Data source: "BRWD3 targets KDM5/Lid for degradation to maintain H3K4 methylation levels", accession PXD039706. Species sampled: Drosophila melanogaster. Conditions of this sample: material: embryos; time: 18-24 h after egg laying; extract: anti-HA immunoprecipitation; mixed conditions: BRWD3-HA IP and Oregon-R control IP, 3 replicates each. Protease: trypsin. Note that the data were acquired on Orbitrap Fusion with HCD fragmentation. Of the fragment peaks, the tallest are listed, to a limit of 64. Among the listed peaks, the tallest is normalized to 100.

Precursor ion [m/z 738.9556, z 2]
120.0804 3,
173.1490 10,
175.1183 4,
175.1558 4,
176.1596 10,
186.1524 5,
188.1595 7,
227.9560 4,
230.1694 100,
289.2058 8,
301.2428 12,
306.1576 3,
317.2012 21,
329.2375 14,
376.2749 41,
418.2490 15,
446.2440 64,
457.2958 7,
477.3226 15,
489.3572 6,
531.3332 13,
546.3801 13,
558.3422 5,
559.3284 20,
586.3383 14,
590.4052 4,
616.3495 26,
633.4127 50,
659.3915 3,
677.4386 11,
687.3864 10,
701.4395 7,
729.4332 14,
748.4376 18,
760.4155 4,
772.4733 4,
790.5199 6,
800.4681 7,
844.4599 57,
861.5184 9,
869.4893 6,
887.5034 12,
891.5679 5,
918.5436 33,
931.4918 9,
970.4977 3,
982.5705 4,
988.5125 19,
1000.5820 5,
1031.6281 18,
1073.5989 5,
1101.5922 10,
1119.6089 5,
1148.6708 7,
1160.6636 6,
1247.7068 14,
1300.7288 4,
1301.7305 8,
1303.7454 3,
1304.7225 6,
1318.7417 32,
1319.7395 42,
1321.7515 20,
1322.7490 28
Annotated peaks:
| m/z | ion |
|---|---|
| 376.27 | y1 |
| 477.32 | y2 |
| 590.41 | y3 |
| 677.44 | y4 |
| 790.52 | y5 |
| 891.57 | y6 |
| 1148.67 | y8 |
| 329.24 | b1 |
| 457.30 | b2 |
| 586.34 | b3 |
| 687.39 | b4 |
| 800.47 | b5 |
| 887.50 | b6 |
| 1000.58 | b7 |
| 869.49 | b6-H2O |
| 982.57 | b7-H2O |
| 301.24 | a1 |
| 558.34 | a3 |
| 659.39 | a4 |
| 772.47 | a5 |
| 230.17 | tag ion |
Ranked matches:
* [TMT6plex]-VQETLSITK[TMT6plex]: almost certain, 99%
PTMs: a TMT 6/10/11-plex tag on the N-terminus and a TMT 6/10/11-plex tag on K9
Chemical formula: C60[13C]8H119N13[15N]2O20
Backbone bonds with an ion: 8 of 8
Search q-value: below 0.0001
Neutral mass: 1475.897 Da
Residues whose order the peaks leave open: none